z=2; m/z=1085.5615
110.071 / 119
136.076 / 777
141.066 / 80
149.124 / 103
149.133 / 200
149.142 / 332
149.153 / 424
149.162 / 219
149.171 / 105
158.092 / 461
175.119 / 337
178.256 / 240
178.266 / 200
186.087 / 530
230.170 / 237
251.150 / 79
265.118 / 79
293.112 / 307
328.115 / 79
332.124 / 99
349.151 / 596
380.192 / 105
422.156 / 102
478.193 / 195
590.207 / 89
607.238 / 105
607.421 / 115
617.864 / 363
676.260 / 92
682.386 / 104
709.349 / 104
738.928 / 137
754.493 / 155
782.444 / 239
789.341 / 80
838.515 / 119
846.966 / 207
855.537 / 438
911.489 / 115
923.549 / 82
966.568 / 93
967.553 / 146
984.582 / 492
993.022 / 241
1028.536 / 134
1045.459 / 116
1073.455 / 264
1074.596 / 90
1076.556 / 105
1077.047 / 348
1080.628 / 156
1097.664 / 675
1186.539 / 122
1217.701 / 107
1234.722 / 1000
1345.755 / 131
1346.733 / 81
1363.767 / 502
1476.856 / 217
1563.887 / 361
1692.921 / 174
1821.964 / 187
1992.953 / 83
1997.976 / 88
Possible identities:
- NAYEESLEHLETFK[+304.2071]R (prob. 0.99)
Share of listed intensity explained: 80%
Bond coverage: 14 of 14
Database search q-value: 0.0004
Observed mass: 2169.108 Da
Residues whose order the peaks leave open: none
Fragment assignments: y1 175.119, y2 607.421, y3 754.493, y4 855.537, y5 984.582, y6 1097.664, y7 1234.722, y7^2+ 617.864, y8 1363.767, y8^2+ 682.386, y9 1476.856, y9^2+ 738.928, y10 1563.887, y10^2+ 782.444, y11 1692.921, y11^2+ 846.966, y12 1821.964, y12^2+ 911.489, y13^2+ 993.022, y14^2+ 1028.536, b2 186.087, b3 349.151, b4 478.193, b5 607.238, b9 1073.455, b10 1186.539, y4-17 838.515, y5-18 966.568, y5-17 967.553, y7-17 1217.701, y8-18 1345.755, y8-17 1346.733, b3-17 332.124, b5-17 590.207, b6-18 676.260, b7-18 789.341, a2 158.092, a9 1045.459, parent-18^2+ 1076.556, parent-17^2+ 1077.047, HL internal 251.150, YE-28 internal 265.118, YE internal 293.112, LEH internal 380.192, YEE internal 422.156, H immonium 110.071, Y immonium 136.076

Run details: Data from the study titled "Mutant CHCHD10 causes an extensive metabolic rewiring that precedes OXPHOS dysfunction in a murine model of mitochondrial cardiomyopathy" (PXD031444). The sample was taken from Mus musculus. Proteolysis was carried out with trypsin. Acquisition details: instrument Orbitrap Fusion Lumos, fragmentation HCD.